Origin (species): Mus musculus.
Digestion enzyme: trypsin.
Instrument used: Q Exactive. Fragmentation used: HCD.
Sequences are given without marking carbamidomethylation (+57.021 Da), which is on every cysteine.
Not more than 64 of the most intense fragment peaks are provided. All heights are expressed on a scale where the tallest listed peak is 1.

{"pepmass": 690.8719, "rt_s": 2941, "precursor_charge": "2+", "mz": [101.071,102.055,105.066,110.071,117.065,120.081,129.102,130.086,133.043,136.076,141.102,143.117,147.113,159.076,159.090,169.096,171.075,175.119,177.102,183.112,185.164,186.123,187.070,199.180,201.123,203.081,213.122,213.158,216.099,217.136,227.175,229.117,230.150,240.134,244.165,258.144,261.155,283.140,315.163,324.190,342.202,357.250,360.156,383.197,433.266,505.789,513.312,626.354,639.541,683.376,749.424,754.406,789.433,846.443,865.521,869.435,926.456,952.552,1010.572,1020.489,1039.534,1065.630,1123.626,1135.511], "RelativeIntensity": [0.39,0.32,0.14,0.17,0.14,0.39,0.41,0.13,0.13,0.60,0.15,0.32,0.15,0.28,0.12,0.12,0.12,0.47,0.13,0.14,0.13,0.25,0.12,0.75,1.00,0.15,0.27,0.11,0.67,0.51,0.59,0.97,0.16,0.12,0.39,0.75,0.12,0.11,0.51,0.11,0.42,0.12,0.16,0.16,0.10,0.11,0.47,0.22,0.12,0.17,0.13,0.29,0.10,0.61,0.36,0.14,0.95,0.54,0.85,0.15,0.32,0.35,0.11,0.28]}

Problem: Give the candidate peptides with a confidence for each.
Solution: EVLLGDAGPGDLPK
Certainty: 0.99
Could also be: nothing close

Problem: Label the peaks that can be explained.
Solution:
a2: 201.123
b2: 229.117
y10: 926.456
b3: 342.202
y1-H2O: 129.102
y2: 244.165
y11: 1039.534
a1: 102.055
y8: 754.406
y6: 626.354
y7: 683.376
y1: 147.113
y9: 869.435
y1-NH3: 130.086
y3: 357.250
b3-H2O: 324.190
internal AGPG: 283.140

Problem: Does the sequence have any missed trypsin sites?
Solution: Missed cleavages: none.

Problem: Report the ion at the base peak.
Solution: Ion: a2. m/z: 201.123. Corresponds to the first 2 residues (EV), charge 1+, minus CO.

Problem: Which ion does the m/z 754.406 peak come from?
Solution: That's y8 at m/z 754.406, in other words the last 8 residues (AGPGDLPK), charge 1+.

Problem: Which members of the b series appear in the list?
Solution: b2 and b3.